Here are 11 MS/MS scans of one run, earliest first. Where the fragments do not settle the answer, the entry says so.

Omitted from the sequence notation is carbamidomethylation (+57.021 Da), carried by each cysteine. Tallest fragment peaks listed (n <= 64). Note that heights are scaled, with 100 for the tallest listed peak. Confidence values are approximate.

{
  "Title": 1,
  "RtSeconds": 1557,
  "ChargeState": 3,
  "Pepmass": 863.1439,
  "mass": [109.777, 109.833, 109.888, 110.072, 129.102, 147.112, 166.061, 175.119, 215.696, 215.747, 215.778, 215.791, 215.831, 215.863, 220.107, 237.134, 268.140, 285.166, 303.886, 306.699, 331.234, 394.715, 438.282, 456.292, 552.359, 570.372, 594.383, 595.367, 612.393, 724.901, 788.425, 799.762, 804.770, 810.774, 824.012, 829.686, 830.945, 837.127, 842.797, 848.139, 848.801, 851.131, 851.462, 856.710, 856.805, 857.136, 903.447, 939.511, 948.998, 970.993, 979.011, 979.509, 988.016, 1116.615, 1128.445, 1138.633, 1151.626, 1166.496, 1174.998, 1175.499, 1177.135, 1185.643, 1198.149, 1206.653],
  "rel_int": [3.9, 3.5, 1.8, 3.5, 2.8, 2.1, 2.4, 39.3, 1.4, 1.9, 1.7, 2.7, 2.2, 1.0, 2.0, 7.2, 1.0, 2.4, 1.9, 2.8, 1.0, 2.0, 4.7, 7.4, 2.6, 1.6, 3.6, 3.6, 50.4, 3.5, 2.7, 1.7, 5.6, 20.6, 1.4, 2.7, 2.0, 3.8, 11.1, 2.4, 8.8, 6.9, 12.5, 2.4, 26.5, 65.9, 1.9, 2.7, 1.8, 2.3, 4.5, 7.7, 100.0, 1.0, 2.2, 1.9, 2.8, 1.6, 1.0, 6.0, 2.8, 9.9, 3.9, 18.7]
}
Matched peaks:
| m/z | ion |
|---|---|
| 988.016 | b18++ |
| 857.136 | parent-NH3+++ |
| 612.393 | y5 |
| 175.119 | y1 |
| 856.805 | parent-H2O+++ |
| 1206.653 | b22++ |
| 979.509 | b18-NH3++ |
| 237.134 | internal HV |
| 438.282 | internal PALR |
| 979.011 | b18-H2O++ |
| 1198.149 | b22-NH3++ |
| 595.367 | y5-NH3 |
| 110.072 | immonium H |
| 724.901 | b13++ |
| 306.699 | y5++ |
| 1151.626 | y21++ |
| 285.166 | b2 |
| 1138.633 | y10 |
| 268.140 | b2-NH3 |
Leading candidate: QRAHVIVMAATNRPNSIDPALRR selected as M+1 (low, 60%)

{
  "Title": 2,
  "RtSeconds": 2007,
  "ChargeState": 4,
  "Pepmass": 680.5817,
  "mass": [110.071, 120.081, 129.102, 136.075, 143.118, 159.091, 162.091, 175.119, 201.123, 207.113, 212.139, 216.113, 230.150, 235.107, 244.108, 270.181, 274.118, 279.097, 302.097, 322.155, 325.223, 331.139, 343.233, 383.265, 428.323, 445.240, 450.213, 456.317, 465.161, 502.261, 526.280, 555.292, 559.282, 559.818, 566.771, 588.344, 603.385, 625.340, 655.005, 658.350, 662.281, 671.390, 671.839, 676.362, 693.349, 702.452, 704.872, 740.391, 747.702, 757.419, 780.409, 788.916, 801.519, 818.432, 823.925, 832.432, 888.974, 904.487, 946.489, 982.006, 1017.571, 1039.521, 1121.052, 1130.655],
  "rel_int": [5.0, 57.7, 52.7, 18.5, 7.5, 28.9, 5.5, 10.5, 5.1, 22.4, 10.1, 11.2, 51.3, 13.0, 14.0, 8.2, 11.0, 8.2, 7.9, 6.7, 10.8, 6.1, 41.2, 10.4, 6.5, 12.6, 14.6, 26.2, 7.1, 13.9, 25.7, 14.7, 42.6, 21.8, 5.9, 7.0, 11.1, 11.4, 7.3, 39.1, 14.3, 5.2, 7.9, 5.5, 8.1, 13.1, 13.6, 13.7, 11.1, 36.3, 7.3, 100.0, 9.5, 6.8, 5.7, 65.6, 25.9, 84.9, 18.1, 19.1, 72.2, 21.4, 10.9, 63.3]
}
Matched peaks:
| m/z | ion |
|---|---|
| 788.916 | y15++ |
| 832.432 | y16++ |
| 120.081 | immonium F |
| 159.091 | immonium W |
| 888.974 | y17++ |
| 526.280 | y15+++ |
| 207.113 | a2 |
| 1039.521 | y20++ |
| 982.006 | y19++ |
| 136.075 | immonium Y |
| 946.489 | y18++ |
| 555.292 | y16+++ |
| 244.108 | internal GW |
| 740.391 | y14++ |
| 704.872 | y13++ |
| 235.107 | b2 |
| 216.113 | internal GW-CO |
| 747.702 | y21+++ |
| 274.118 | b3-H2O |
| 1121.052 | y21++ |
| 175.119 | y1 |
| 279.097 | internal YD |
| 693.349 | y20+++ |
| 302.097 | internal DAD |
| 780.409 | y15-NH3++ |
| 655.005 | y19+++ |
| 465.161 | internal YDAD |
| 331.139 | internal SGW |
| 823.925 | y16-NH3++ |
| 676.362 | y12++ |
| 201.123 | internal LS |
| 110.071 | immonium H |
Leading candidate: FSGWYDADLSPAGHEEAKRGGQALR selected as M+1 (very high, 99%)
Molecular formula: C119H176N36O38 | Share of listed intensity explained: 45% | Bond coverage: 12 of 24 | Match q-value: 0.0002 | Taxon: Homo sapiens

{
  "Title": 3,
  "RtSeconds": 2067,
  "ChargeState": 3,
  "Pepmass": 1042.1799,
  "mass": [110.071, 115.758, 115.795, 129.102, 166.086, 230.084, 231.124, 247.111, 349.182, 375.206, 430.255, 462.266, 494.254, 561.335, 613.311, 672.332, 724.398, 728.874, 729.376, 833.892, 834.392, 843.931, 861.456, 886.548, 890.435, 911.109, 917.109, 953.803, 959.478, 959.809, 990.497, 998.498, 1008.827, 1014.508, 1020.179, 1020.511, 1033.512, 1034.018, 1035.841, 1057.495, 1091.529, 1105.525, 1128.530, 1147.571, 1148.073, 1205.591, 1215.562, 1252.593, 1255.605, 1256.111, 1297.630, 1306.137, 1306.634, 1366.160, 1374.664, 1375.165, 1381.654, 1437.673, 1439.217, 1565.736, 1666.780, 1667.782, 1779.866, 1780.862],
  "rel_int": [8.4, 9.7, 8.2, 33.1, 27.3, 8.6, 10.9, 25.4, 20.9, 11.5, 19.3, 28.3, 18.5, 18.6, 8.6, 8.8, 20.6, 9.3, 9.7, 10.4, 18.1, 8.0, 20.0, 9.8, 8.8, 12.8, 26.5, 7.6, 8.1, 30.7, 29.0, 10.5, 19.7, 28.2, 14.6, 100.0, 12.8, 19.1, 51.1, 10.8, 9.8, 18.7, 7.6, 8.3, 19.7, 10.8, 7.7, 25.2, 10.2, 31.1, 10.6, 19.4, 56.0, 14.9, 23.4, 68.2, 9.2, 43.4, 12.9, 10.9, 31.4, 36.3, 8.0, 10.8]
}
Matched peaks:
| m/z | ion |
|---|---|
| 1020.511 | parent-CH4SO+++ M+1 |
| 1375.165 | y24++ M+1 |
| 1306.634 | y23++ M+1 |
| 1035.841 | parent-NH3+++ |
| 1437.673 | y12 |
| 1667.782 | y14 M+1 |
| 1666.780 | y14 |
| 1256.111 | y22++ M+1 |
| 959.809 | y25+++ M+1 |
| 990.497 | y8 |
| 462.266 | y4 |
| 247.111 | b2 |
| 1252.593 | y10 |
| 1374.664 | y24++ |
| 349.182 | y3 |
| 724.398 | y6 |
| 861.456 | y7 |
| 1148.073 | y20++ M+1 |
| 1306.137 | y23++ |
| 1034.018 | y18++ M+1 |
| 1105.525 | y9 |
| 561.335 | y5 |
| 494.254 | b4-H2O |
| 834.392 | y14++ M+1 |
| 1366.160 | y24-NH3++ |
| 1020.179 | parent-CH4SO+++ |
| 1033.512 | y18++ |
| 375.206 | b3 |
| 1565.736 | y13 |
| 1057.495 | b9 |
| 1780.862 | y15 M+1 |
| 1297.630 | y23-NH3++ |
| 833.892 | y14++ |
| 1255.605 | y22++ |
| 729.376 | b13++ M+1 |
| 728.874 | b13++ |
| 672.332 | b12++ |
| 890.435 | y15++ |
| 613.311 | b5 |
| 110.071 | immonium H |
| 1147.571 | y20++ |
| 959.478 | y25+++ |
| 1779.866 | y15 |
| 1215.562 | b11 |
| 1128.530 | b10 |
Leading candidate: VM[Oxidation]KHTTDLDASKITQGQFDEHYVLSSR selected as M+2 (very high, 99%)
Molecular formula: C134H212N38O46S | Share of listed intensity explained: 78% | Bond coverage: 20 of 26 | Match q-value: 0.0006 | Taxon: Homo sapiens

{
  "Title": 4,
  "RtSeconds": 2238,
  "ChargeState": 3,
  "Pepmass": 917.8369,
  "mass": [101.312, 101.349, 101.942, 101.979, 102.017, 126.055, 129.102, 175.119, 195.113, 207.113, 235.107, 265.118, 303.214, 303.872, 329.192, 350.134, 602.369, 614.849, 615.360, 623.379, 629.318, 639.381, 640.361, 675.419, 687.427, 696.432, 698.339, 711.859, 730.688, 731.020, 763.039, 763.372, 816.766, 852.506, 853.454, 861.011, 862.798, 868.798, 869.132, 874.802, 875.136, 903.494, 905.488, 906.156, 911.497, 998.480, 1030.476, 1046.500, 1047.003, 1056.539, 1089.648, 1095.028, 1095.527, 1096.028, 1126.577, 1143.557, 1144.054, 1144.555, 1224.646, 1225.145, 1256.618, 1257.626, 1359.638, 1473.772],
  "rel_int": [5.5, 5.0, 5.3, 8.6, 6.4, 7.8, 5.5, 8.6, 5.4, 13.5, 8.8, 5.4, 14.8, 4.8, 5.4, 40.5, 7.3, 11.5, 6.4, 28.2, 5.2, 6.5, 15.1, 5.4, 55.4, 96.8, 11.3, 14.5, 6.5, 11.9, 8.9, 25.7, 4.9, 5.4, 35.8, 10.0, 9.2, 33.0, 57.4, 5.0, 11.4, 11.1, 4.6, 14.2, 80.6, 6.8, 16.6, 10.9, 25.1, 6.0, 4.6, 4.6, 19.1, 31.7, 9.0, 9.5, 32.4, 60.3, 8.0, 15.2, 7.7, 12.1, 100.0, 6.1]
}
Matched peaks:
| m/z | ion |
|---|---|
| 1359.638 | b12 |
| 696.432 | y12++ |
| 911.497 | parent-H2O+++ |
| 687.427 | y5 |
| 1030.476 | b9 |
| 1225.145 | b22++ M+1 |
| 303.214 | y2 |
| 861.011 | y15++ |
| 1224.646 | b22++ |
| 129.102 | y1-H2O |
| 852.506 | y15-NH3++ |
Leading candidate: MIMATNRPDTLDPALLRPGRLDRK selected as M+1 (low, 60%)

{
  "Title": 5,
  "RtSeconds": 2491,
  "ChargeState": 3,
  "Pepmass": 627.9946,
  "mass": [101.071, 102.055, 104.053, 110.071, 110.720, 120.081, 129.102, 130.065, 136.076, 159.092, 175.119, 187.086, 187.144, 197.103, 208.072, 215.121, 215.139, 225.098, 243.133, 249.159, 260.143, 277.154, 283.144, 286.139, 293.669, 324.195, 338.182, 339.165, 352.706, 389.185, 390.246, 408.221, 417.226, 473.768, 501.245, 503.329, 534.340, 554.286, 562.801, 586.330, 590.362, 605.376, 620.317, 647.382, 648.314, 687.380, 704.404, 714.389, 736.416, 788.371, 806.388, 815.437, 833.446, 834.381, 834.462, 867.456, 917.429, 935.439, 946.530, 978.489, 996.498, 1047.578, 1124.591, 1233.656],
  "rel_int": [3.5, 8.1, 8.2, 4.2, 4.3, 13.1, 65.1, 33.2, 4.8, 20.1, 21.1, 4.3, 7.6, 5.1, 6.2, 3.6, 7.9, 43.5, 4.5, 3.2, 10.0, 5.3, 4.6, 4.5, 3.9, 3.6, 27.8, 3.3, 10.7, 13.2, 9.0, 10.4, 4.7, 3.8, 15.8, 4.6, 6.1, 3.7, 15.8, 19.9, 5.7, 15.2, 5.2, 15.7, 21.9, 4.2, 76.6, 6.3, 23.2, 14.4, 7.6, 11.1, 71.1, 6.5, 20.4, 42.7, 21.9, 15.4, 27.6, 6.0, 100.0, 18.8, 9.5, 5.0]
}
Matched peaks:
| m/z | ion |
|---|---|
| 704.404 | y7 |
| 833.446 | y8 |
| 225.098 | b2 |
| 338.182 | b3 |
| 946.530 | y9 |
| 648.314 | b5 |
| 917.429 | b7-H2O |
| 175.119 | y1 |
| 159.092 | immonium W |
| 1047.578 | y10 |
| 501.245 | b4 |
| 647.382 | y6 |
| 935.439 | b7 |
| 120.081 | immonium F |
| 815.437 | y8-H2O |
| 352.706 | y7++ |
| 408.221 | y8-H2O++ |
| 390.246 | y3 |
| 102.055 | immonium E |
| 215.139 | internal TL |
| 187.144 | internal TL-CO |
| 590.362 | y5 |
| 277.154 | internal IY |
| 620.317 | a5 |
| 197.103 | a2 |
| 1233.656 | y11 |
| 136.076 | immonium Y |
| 417.226 | y8++ |
| 503.329 | y4 |
| 243.133 | internal LE |
| 687.380 | y7-NH3 |
| 110.071 | immonium H |
| 473.768 | y9++ |
| 324.195 | y6++ |
| 249.159 | internal IY-CO |
Leading candidate: SHIYFWTLEGGSLSKR selected as M+1 (very high, 99%)
Molecular formula: C87H129N23O24 | Share of listed intensity explained: 54% | Bond coverage: 13 of 15 | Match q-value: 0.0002 | Taxon: Homo sapiens

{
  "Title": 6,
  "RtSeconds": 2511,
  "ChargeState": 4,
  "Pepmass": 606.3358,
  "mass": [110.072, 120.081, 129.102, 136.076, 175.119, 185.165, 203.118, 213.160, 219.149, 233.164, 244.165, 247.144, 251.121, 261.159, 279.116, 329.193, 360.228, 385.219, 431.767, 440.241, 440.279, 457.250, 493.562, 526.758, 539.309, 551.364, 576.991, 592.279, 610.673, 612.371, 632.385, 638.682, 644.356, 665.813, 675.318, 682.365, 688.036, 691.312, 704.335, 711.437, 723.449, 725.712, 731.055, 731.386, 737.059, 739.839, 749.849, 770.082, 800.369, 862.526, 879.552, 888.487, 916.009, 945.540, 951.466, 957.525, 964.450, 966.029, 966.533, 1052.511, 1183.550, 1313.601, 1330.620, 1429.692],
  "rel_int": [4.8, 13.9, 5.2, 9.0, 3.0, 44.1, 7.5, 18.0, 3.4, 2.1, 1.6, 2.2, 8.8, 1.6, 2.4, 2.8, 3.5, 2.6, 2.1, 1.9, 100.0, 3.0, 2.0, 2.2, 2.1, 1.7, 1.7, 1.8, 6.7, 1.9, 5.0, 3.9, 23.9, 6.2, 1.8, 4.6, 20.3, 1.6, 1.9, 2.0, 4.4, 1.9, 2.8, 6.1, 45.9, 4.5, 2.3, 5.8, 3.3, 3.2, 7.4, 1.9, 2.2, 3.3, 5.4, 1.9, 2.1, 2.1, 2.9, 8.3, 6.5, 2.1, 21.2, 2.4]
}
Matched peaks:
| m/z | ion |
|---|---|
| 440.279 | y8++ |
| 737.059 | y19+++ |
| 185.165 | a2 |
| 644.356 | y17+++ |
| 688.036 | y18+++ |
| 213.160 | b2 |
| 120.081 | immonium F |
| 251.121 | internal FM-CO |
| 879.552 | y8 |
| 610.673 | y16+++ |
| 770.082 | y20+++ |
| 632.385 | y11++ |
| 110.072 | immonium H |
| 360.228 | b3 |
| 219.149 | internal VF-CO |
| 862.526 | y8-NH3 |
| 175.119 | y1 |
| 966.533 | y17++ M+1 |
| 329.193 | y3 |
| 385.219 | internal DRL |
| 279.116 | internal FM |
| 247.144 | internal VF |
| 966.029 | y17++ |
| 431.767 | y8-NH3++ |
| 957.525 | y17-NH3++ |
| 551.364 | internal PALIR |
| 576.991 | y15+++ |
Leading candidate: IVFMTTNHVDRLDPALIRPGR selected as M+1 (very high, 99%)
Molecular formula: C107H177N33O29S | Share of listed intensity explained: 70% | Bond coverage: 10 of 20 | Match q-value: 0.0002 | Taxon: Homo sapiens

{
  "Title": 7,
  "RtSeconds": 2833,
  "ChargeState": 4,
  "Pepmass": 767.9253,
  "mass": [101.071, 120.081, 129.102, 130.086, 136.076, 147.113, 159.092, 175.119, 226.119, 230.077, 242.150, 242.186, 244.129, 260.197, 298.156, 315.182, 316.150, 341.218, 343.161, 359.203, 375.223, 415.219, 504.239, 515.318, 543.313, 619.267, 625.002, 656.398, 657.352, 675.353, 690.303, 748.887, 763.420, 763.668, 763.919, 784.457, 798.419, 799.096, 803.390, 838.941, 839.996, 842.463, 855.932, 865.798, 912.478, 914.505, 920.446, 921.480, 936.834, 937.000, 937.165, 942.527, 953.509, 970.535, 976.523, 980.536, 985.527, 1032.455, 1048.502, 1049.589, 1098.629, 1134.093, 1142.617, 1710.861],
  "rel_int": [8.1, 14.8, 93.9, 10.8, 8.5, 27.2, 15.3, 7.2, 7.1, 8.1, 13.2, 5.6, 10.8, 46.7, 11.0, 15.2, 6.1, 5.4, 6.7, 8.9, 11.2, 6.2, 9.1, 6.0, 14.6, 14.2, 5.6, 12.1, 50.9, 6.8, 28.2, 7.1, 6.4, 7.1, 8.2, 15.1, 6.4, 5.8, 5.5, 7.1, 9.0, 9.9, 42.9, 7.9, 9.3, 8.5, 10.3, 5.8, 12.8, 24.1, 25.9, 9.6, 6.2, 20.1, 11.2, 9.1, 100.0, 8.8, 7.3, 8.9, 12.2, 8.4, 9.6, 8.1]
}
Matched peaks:
| m/z | ion |
|---|---|
| 985.527 | y18++ |
| 129.102 | y1-H2O |
| 657.352 | y18+++ |
| 260.197 | y2 |
| 147.113 | y1 |
| 937.165 | b25+++ M+1 |
| 937.000 | y17++ |
| 970.535 | b8 |
| 159.092 | immonium W |
| 315.182 | internal WK |
| 784.457 | b7 |
| 120.081 | immonium F |
| 543.313 | b5 |
| 242.150 | internal LQ |
| 936.834 | b25+++ |
| 1098.629 | b9 |
| 656.398 | b6 |
| 375.223 | y3 |
| 976.523 | y18-H2O++ |
| 130.086 | y1-NH3 |
| 244.129 | b2 |
| 842.463 | y22+++ |
| 980.536 | y26+++ |
| 136.076 | immonium Y |
| 1134.093 | y20-NH3++ |
| 763.919 | parent-NH3++++ M+2 |
| 101.071 | immonium Q |
| 838.941 | y15++ |
| 226.119 | b2-H2O |
| 763.668 | parent-NH3++++ M+1 |
| 763.420 | parent-NH3++++ |
| 953.509 | b8-NH3 |
| 415.219 | internal DSLV |
| 316.150 | internal DSL |
| 515.318 | a5 |
| 242.186 | y2-H2O |
| 625.002 | y17+++ |
| 341.218 | internal VLQ |
Leading candidate: KDSLVLQWKPPVHSGRTPVTGYFVDLK selected as M+1 (very high, 99%)
Molecular formula: C143H223N37O38 | Share of listed intensity explained: 71% | Bond coverage: 12 of 26 | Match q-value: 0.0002 | Taxon: Homo sapiens

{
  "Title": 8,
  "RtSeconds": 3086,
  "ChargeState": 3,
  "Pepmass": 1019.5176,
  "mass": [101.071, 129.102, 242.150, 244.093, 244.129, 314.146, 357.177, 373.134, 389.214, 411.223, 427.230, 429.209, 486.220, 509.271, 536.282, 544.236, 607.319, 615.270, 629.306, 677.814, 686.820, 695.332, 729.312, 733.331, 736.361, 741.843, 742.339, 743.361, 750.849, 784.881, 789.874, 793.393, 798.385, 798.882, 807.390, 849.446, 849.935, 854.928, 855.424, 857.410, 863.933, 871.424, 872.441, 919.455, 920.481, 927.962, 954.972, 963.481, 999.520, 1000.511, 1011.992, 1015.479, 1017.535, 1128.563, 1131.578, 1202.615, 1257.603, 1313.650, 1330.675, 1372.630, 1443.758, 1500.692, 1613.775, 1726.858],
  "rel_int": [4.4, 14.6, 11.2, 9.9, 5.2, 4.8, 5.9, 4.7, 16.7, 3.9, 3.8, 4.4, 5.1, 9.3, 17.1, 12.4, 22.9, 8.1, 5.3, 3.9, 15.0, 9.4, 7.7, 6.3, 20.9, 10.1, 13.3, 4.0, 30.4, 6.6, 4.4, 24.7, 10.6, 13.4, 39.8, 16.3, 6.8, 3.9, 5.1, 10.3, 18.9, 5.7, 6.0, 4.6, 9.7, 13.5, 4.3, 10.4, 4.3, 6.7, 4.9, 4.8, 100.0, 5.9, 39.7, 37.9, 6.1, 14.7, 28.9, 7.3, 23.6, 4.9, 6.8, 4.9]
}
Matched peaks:
| m/z | ion |
|---|---|
| 1017.535 | y10 |
| 807.390 | b15++ |
| 1131.578 | y11 |
| 1202.615 | y12 |
| 750.849 | b14++ |
| 1330.675 | y13 |
| 1443.758 | y14 |
| 607.319 | y6 |
| 736.361 | y7 |
| 863.933 | b16++ |
| 536.282 | y5 |
| 389.214 | y4 |
| 849.446 | y8 |
| 686.820 | b13++ |
| 1313.650 | y13-NH3 |
| 129.102 | y1-H2O |
| 927.962 | b17++ |
| 798.882 | b15-NH3++ |
| 742.339 | b14-NH3++ |
| 544.236 | b5 |
| 242.150 | internal QI |
| 798.385 | b15-H2O++ |
| 963.481 | b18++ |
| 857.410 | b8 |
| 741.843 | b14-H2O++ |
| 244.093 | internal DQ |
| 920.481 | y9 |
| 509.271 | y10++ |
| 615.270 | b6 |
| 729.312 | b7 |
| 1372.630 | b13 |
| 1613.775 | b15 |
| 1000.511 | y10-NH3 |
| 1257.603 | b12 |
| 1128.563 | b11 |
| 357.177 | internal DQI |
| 629.306 | b12++ |
| 244.129 | b2 |
| 855.424 | b16-NH3++ |
| 486.220 | internal LEDQ |
| 1500.692 | b14 |
| 1726.858 | b16 |
| 1011.992 | b19-NH3++ |
| 314.146 | internal QAN |
| 1015.479 | b10 |
| 373.134 | internal EDQ |
| 919.455 | b17-NH3++ |
| 101.071 | immonium Q |
| 429.209 | b4 |
| 999.520 | y10-H2O |
| 954.972 | b18-NH3++ |
| 677.814 | b13-H2O++ |
| 854.928 | b16-H2O++ |
| 411.223 | internal PALE |
| 427.230 | internal IQAN |
Leading candidate: KDNAN[Deamidated]ANKGTLEDQIIQANPALEAFGNAK (moderate, 80%) / KDN[Deamidated]ANANKGTLEDQIIQANPALEAFGNAK (very low, 15%)
Positional isomers that this scan does not fully resolve.
Taxon: Homo sapiens

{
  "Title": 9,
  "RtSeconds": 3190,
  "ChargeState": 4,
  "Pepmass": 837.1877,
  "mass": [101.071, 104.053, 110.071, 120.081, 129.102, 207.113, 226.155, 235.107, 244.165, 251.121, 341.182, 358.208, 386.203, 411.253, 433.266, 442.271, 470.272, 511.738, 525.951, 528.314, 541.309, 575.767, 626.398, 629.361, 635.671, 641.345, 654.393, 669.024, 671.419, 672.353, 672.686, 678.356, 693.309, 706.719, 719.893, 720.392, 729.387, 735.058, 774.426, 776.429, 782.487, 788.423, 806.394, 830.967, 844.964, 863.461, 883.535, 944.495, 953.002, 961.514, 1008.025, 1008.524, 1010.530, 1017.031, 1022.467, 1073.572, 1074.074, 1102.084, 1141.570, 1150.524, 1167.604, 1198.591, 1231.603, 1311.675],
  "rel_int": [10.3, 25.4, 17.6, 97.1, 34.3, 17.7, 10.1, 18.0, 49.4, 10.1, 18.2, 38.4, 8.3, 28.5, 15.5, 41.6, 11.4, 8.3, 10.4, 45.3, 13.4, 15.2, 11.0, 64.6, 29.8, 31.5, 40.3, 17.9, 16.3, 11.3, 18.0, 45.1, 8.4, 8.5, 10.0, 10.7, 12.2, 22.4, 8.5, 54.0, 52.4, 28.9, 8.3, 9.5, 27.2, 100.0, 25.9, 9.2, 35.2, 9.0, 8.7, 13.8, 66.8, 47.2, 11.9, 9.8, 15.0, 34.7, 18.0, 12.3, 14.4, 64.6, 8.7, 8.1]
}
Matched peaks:
| m/z | ion |
|---|---|
| 863.461 | y8 |
| 120.081 | immonium F |
| 1010.530 | y9 |
| 629.361 | y6 |
| 1198.591 | y11 |
| 776.429 | y7 |
| 782.487 | b7 |
| 244.165 | y2 |
| 1017.031 | b18++ |
| 528.314 | y5 |
| 678.356 | b18+++ |
| 442.271 | b8++ |
| 654.393 | b6 |
| 358.208 | y3 |
| 953.002 | b17++ |
| 1102.084 | b20++ |
| 129.102 | y1-H2O |
| 635.671 | b17+++ |
| 788.423 | b14++ |
| 844.964 | b15++ |
| 883.535 | b8 |
| 104.053 | immonium M |
| 735.058 | b20+++ |
| 341.182 | y3-NH3 |
| 235.107 | internal FS |
| 1141.570 | y10 |
| 207.113 | internal FS-CO |
| 110.071 | immonium H |
| 433.266 | b8-H2O++ |
| 1074.074 | b19++ M+1 |
| 1167.604 | b21++ |
| 1008.524 | b18-NH3++ |
| 541.309 | b5 |
| 470.272 | b4 |
| 626.398 | a6 |
| 720.392 | b13++ M+1 |
| 525.951 | b14+++ |
| 101.071 | immonium Q |
| 226.155 | y2-H2O |
| 719.893 | b13++ |
| 1073.572 | b19++ |
| 944.495 | b17-NH3++ |
| 1008.025 | b18-H2O++ |
| 693.309 | internal PGTWNH |
| 386.203 | internal TGLN |
| 1311.675 | y12 |
Leading candidate: ARLEALKTPGTWNHITDQIGMFSFTGLNPK selected as M+2 (very high, 99%)
Molecular formula: C151H235N41O43S | Share of listed intensity explained: 85% | Bond coverage: 19 of 29 | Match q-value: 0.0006 | Taxon: Homo sapiens

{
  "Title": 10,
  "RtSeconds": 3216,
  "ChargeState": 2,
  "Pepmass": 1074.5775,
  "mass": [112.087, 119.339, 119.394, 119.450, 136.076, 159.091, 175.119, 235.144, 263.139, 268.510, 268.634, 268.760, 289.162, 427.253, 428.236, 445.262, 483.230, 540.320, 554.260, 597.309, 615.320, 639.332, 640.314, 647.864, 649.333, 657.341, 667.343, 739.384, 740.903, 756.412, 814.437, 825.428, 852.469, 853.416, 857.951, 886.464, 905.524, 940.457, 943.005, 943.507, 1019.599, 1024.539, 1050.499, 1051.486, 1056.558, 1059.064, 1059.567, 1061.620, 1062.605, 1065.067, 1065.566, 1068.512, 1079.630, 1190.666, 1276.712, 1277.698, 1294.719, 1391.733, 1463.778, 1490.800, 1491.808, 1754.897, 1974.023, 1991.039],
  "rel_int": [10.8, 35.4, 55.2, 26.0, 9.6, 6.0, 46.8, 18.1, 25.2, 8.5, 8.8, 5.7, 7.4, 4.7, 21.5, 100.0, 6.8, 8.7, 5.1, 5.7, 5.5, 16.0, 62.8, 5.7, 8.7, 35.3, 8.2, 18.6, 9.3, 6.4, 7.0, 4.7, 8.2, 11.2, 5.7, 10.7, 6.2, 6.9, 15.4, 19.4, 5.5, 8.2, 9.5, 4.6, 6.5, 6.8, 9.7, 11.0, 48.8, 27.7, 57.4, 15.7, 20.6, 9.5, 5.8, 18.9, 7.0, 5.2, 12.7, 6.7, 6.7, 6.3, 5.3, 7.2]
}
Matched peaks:
| m/z | ion |
|---|---|
| 445.262 | y3 |
| 640.314 | y5-NH3 |
| 1065.566 | parent-NH3++ |
| 1062.605 | y9-NH3 |
| 175.119 | y1 |
| 657.341 | y5 |
| 1065.067 | parent-H2O++ |
| 263.139 | b2 |
| 428.236 | y3-NH3 |
| 1079.630 | y9 |
| 943.507 | y16++ M+1 |
| 1277.698 | y11-NH3 |
| 739.384 | y6-NH3 |
| 235.144 | a2 |
| 639.332 | y5-H2O |
| 1068.512 | b9 |
| 943.005 | y16++ |
| 1463.778 | y12-NH3 |
| 853.416 | b7 |
| 1061.620 | y9-H2O |
| 112.087 | immonium R-NH3 |
| 886.464 | y15++ |
| 136.076 | immonium Y |
| 1190.666 | y10-NH3 |
| 1050.499 | b9-H2O |
| 740.903 | y12++ |
| 649.333 | b6-H2O |
| 540.320 | y9++ |
| 667.343 | b6 |
| 1024.539 | y17++ |
| 852.469 | y7-NH3 |
| 814.437 | y13++ |
| 1294.719 | y11 |
| 940.457 | b8 |
| 483.230 | internal PDNR |
| 1491.808 | b13 M+1 |
| 1490.800 | b13 |
| 756.412 | y6 |
| 1754.897 | y15-NH3 |
| 159.091 | immonium W |
| 1276.712 | y11-H2O |
| 857.951 | y14++ |
| 647.864 | y11++ |
| 1391.733 | b12 |
| 825.428 | a7 |
| 427.253 | y3-H2O |
| 1051.486 | b9-NH3 |
Leading candidate: VYIGSFWSQPLLVPDNRR selected as M+1 (very high, 99%)
Molecular formula: C100H151N27O26 | Share of listed intensity explained: 79% | Bond coverage: 13 of 17 | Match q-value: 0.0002 | Taxon: Homo sapiens

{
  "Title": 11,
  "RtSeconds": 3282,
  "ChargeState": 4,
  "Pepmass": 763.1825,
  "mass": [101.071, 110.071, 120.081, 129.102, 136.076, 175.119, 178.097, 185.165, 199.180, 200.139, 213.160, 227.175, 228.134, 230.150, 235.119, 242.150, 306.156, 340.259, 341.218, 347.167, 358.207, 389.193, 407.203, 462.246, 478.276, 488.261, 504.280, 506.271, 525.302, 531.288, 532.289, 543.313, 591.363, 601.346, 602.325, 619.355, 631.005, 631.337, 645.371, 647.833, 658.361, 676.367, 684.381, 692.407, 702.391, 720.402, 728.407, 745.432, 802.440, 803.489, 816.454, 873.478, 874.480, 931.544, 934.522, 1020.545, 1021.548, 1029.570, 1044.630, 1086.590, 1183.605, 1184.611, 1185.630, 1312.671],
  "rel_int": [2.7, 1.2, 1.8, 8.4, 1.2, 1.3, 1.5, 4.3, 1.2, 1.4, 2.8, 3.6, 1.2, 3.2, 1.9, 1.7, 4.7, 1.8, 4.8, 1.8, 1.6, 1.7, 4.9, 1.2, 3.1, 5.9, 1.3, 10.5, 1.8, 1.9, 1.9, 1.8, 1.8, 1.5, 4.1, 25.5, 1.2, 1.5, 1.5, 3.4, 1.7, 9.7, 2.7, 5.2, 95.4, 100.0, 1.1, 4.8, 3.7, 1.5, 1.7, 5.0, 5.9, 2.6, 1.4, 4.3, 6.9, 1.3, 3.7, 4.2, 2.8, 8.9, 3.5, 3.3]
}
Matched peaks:
| m/z | ion |
|---|---|
| 129.102 | y1-H2O |
| 1044.630 | y9 |
| 230.150 | b2 |
| 101.071 | immonium Q |
| 684.381 | y18+++ |
| 931.544 | y8 |
| 358.207 | b3 |
| 631.337 | b17+++ M+1 |
| 803.489 | y7 |
| 631.005 | b17+++ |
| 110.071 | immonium H |
Leading candidate: TKQVIQGLEALKNEHNSILQSLLETLK selected as M+2 (very low, 30%) / TKQVIQGLEALKN[Deamidated]EHNSILQSLLETLK selected as M+1 (very low, 20%) / TKQVIQGLEALKNEHN[Deamidated]SILQSLLETLK selected as M+1 (very low, 20%)
Either deamidation, or the instrument picked a heavier isotope.

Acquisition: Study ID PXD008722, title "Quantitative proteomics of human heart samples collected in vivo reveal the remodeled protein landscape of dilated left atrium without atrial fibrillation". In terms of species, the sample is from Homo sapiens. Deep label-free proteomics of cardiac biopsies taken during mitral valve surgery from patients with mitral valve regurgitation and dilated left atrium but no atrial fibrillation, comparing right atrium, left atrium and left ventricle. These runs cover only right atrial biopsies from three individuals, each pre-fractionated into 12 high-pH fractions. Recorded for this sample: material: right atrium biopsy; clinical group: mitral valve regurgitation; fraction: 6. Digestion enzyme: trypsin. Instrument: Q Exactive; fragmentation: HCD.